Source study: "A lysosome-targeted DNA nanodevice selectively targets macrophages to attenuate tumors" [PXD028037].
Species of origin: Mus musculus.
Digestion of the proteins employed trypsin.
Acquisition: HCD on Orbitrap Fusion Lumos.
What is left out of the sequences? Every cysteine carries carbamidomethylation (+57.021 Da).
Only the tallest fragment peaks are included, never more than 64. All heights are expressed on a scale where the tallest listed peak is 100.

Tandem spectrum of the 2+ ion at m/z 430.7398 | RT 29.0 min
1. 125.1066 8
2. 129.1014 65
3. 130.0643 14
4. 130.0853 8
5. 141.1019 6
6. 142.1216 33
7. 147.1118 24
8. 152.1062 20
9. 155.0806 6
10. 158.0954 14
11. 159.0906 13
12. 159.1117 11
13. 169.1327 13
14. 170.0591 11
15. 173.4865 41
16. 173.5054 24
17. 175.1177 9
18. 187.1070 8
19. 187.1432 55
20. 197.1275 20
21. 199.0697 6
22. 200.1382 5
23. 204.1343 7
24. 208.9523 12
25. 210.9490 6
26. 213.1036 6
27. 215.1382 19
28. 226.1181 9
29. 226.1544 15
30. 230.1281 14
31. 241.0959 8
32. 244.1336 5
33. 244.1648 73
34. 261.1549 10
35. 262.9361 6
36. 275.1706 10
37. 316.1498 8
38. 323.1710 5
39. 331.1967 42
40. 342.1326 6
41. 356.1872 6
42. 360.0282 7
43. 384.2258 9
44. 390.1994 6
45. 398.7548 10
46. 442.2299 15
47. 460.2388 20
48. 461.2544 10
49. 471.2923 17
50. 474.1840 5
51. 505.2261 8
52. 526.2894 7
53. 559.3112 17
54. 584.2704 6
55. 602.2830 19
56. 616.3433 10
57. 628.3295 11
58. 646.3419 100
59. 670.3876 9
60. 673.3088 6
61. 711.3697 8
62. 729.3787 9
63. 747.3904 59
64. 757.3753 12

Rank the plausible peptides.
LTSVESPK
Assignment confidence: near certain

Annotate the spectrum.
y1-H2O+ 129.1014
y1-NH3+ 130.0853
y1+ 147.1118
int(SV-CO) 159.1117
int(SV) 187.1070
a2+ 187.1432
b2-H2O+ 197.1275
b2+ 215.1382
y2-H2O+ 226.1544
y2+ 244.1648
int(SVE) 316.1498
y3+ 331.1967
y4-H2O+ 442.2299
y4+ 460.2388
y5+ 559.3112
y6-H2O+ 628.3295
y6+ 646.3419
y7-H2O+ 729.3787
y7+ 747.3904